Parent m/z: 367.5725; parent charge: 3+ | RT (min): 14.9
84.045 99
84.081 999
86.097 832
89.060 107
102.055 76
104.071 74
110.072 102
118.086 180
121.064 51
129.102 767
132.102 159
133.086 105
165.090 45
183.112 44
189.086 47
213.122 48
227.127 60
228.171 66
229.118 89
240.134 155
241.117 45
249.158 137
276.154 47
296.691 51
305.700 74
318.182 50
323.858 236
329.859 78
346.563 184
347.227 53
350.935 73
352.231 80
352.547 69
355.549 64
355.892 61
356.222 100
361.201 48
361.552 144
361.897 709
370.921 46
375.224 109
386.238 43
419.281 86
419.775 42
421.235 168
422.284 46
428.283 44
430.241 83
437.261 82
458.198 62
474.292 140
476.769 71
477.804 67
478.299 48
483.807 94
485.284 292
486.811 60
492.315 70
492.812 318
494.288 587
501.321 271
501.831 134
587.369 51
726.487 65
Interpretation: KEKKLVKEV (prob. 0.99)
Mods: none; Theoretical neutral mass: 1099.6965 Da; Cleavages seen: 7 of 8; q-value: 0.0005; Source protein: Electron transfer flavoprotein subunit beta (ETFB, P38117); Order not shown by the fragments: K7-E8
What each peak is: 84.081 Imm-K-NH3, 86.097 Imm-L/I, 361.897 precursor-NH3 3+, 118.086 y1, 240.134 b2-H2O, 474.292 y4, 249.158 b4-NH3 2+, 375.224 y3, 84.045 Imm-E-H2O, 483.807 b8-NH3 2+, 229.118 y2-H2O, 419.281 b7-NH3 2+, 102.055 Imm-E, 305.700 b5-NH3 2+, 492.315 b8 2+, 477.804 y8-H2O 2+, 726.487 b6, 486.811 y8 2+, 121.064 b2-NH3 2+, 587.369 y5, 478.299 y8-NH3 2+, 422.284 y7 2+, 241.117 b2-NH3, 386.238 b3

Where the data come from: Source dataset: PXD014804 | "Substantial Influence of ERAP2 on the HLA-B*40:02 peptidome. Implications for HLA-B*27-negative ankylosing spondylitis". Taxon: Homo sapiens. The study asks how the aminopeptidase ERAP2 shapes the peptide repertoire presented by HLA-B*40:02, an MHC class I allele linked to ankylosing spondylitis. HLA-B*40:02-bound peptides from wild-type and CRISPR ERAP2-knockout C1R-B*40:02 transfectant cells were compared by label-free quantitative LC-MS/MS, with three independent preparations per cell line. HLA class I peptides immunopurified from 1x10^9 cells with W6/32 antibody, eluted with 1% TFA, 5 kDa filtered; Reprosil C18-Aqua capillary column, 180 min 7-40% acetonitrile gradient, Q Exactive Plus data-dependent MS/MS. Conditions of this sample: strain: HMy2.C1R transfected with HLA-B*40:02; material: B lymphoblastoid cells; extract: HLA class I-bound peptides (W6/32 immunoaffinity, acid elution). Which protease was used? None; the peptides were measured undigested. Fragmented using HCD.